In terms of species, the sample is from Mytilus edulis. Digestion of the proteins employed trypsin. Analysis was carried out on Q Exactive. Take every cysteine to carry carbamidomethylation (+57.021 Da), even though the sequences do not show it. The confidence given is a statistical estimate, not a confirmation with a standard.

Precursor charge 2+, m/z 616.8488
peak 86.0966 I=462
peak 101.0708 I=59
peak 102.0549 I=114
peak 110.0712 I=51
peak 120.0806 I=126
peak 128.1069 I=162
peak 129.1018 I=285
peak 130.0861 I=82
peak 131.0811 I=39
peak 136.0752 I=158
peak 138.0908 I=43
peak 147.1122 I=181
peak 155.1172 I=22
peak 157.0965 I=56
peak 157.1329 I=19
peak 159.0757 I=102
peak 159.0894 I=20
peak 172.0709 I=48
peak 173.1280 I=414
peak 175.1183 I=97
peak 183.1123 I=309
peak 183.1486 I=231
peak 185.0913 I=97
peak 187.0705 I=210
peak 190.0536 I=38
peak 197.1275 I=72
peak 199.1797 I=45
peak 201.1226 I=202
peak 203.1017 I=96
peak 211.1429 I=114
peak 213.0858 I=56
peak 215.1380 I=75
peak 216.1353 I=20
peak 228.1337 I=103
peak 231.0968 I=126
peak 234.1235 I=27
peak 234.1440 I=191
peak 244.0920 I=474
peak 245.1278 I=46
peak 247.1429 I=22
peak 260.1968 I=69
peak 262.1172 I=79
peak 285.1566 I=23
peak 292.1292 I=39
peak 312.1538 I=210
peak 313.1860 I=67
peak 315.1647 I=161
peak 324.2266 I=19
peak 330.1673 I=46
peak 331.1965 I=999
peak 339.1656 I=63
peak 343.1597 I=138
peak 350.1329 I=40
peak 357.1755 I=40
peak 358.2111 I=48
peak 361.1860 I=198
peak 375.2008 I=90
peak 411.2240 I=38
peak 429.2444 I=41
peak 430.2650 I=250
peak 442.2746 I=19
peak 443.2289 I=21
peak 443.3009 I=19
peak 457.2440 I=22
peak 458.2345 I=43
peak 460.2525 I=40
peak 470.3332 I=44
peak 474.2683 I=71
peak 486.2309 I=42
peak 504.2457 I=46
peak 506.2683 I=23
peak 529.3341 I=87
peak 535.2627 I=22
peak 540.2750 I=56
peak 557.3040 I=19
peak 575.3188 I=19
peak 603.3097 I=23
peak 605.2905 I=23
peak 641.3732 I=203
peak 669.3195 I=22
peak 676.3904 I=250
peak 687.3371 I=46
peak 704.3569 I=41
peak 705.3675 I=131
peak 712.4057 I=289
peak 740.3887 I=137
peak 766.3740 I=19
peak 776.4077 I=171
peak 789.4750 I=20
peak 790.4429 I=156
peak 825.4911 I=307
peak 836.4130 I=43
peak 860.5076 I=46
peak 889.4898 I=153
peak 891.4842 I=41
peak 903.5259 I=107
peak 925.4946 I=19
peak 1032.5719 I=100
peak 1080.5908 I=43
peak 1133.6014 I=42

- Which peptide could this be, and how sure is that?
  VTELNFVVPSK
Confidence: secure

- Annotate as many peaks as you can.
  86.0966 Imm-L/I | 102.0549 Imm-E | 120.0806 Imm-F | 129.1018 y1-H2O | 130.0861 y1-NH3 | 147.1122 y1 | 157.0965 int(PS-CO) | 173.1280 a2 | 183.1123 b2-H2O | 185.0913 int(PS) | 197.1275 int(VP) | 201.1226 b2 | 203.1017 int(TE-CO) | 213.0858 int(TE-H2O) | 216.1353 y2-H2O | 228.1337 int(LN) | 231.0968 int(TE) | 234.1235 int(NF-CO) | 234.1440 y2 | 247.1429 int(FV) | 262.1172 int(NF) | 312.1538 b3-H2O | 313.1860 y3-H2O | 330.1673 b3 | 331.1965 y3 | 339.1656 int(ELN-H2O) | 357.1755 int(ELN) | 361.1860 int(NFV) | 375.2008 int(LNF) | 430.2650 y4 | 460.2525 int(NFVV) | 474.2683 int(LNFV) | 504.2457 int(ELNF) | 529.3341 y5 | 687.3371 b6-NH3 | 704.3569 b6 | 790.4429 y7 | 903.5259 y8 | 1032.5719 y9 | 1133.6014 y10

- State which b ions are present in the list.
  b2, b3 and b6.

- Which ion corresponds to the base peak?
  The identity of the m/z 331.1965 peak is y3: the last 3 residues (PSK), charge 1+.